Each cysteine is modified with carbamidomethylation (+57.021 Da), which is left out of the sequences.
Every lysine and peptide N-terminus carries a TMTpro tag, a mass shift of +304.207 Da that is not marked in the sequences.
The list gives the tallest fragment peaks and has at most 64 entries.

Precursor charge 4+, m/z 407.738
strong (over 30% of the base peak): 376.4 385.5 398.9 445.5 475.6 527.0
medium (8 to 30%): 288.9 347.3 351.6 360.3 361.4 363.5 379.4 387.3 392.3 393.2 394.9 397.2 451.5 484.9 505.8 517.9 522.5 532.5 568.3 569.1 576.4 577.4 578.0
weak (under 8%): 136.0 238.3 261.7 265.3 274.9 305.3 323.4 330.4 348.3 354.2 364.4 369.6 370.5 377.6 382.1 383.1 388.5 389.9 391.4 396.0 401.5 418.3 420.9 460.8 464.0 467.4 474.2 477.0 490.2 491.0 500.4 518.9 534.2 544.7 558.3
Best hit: AVTYTEHAK [0.99]
Chemical formula: C61[13C]14H120N14[15N]4O21 | Calculated mass: 1626.9227 Da | Bond coverage: 7 of 8 | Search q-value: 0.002 | Neutral mass: 1626.923 Da | Peptide ends: one end was not made by the enzyme | Order not shown by the fragments: E6-H7
Explained peaks: {"b4-18^2+": 361.4, "b1": 376.4, "y7^3+": 385.5, "y4^2+": 394.9, "y5^2+": 445.5, "y1": 451.5, "b2": 475.6, "y2": 522.5, "y6^2+": 527.0, "b3": 576.4, "y7^2+": 577.4}

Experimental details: The sample material stems from Mus musculus. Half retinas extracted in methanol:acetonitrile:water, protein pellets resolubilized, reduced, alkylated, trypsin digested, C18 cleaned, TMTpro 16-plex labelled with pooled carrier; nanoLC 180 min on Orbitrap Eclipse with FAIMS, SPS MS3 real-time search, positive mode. Sample details: material: retina; mixed conditions: nine mouse strains at 4, 12 and 18 months, both sexes, plus pooled carrier channel. The enzyme used for digestion was trypsin. Fragmentation: CID; instrument: Orbitrap Eclipse. Fragment m/z values are accurate only to about 0.5.